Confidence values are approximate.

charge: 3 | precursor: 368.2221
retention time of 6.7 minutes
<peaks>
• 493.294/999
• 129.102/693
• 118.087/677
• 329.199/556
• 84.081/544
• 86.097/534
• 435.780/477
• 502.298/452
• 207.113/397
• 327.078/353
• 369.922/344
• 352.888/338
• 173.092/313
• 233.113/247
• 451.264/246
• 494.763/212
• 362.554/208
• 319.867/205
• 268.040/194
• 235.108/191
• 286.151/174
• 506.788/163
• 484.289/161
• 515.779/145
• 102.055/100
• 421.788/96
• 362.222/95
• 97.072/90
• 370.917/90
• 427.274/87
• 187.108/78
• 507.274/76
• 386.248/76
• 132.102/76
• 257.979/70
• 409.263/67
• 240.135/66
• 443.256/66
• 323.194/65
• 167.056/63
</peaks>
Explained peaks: 118.087 [y1], 233.113 [y2], 409.263 [y7^2], 286.151 [b2], 386.248 [b6^2], 435.780 [b7^2], 493.294 [b8^2], 484.289 [b8-H2O^2], 362.222 [precursor-H2O^3], 84.081 [imm(K-NH3)], 102.055 [imm(E)]
Peptide call: REKKKTVDV
How sure: 90%
Modifications: none | Theoretical neutral mass: 1101.6506 Da | Intensity explained: 36% | From protein: Protein mono-ADP-ribosyltransferase PARP14 (PARP14, Q460N5) | Protein positions: 1561-1569 | Measured neutral mass: 1101.644 Da | Residues the ladder does not order: R1-E2, K3-T6

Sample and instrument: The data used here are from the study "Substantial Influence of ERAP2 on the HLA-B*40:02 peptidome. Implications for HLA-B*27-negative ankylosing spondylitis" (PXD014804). Species: Homo sapiens. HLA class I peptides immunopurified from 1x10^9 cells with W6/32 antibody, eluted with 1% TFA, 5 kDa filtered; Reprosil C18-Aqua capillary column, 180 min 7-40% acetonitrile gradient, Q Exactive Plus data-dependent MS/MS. Was there a digestion step? No, the peptides were measured without protease treatment. Spectra were acquired by HCD fragmentation.